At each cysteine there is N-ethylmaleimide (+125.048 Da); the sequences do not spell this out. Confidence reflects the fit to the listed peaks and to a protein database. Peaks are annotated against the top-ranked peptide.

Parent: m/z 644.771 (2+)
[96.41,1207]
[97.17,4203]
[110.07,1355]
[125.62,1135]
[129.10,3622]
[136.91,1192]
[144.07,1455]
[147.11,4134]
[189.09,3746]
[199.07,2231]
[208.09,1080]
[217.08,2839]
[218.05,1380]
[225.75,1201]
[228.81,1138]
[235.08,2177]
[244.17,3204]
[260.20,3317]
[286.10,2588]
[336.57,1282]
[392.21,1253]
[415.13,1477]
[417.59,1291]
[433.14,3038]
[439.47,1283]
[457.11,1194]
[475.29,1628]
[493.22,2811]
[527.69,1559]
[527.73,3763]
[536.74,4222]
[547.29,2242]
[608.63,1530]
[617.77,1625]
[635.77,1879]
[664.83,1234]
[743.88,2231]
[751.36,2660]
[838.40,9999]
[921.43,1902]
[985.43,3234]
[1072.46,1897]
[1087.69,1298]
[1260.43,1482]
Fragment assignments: y7 at 838.40, y9++ at 536.74, y1 at 147.11, y9-H2O++ at 527.73, a2 at 189.09, y1-H2O at 129.10, y2 at 260.20, y8 at 985.43, b4-H2O at 433.14, b2 at 217.08, y8++ at 493.22, y6 at 751.36, b3-H2O at 286.10, b2-H2O at 199.07, internal-SM[Oxidation] at 235.08, y8-CH4SO at 921.43, y9 at 1072.46, p-H2O++ at 635.77, y4 at 475.29
What it could be:
* DTSM[Oxidation]SEM[Oxidation]SQLK (very strong)
Modified residues: oxidation on M4 and oxidation on M7 | Molecular formula: C49H85N13O23S2 | Theoretical neutral mass: 1287.5323 Da | Share of listed intensity explained: 61% | Cleavages seen: 7 of 10 | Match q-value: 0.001 | Order taken from the database: D1-T2, E6-M7, S8-Q9

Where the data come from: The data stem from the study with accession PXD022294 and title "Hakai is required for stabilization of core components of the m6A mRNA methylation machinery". Sample origin: Drosophila melanogaster. Experimental condition: strain: S2R+; material: cells; genotype: control knockdown (lacZ dsRNA). Cleavage enzyme: trypsin. Acquisition details: instrument Q Exactive Plus, fragmentation HCD.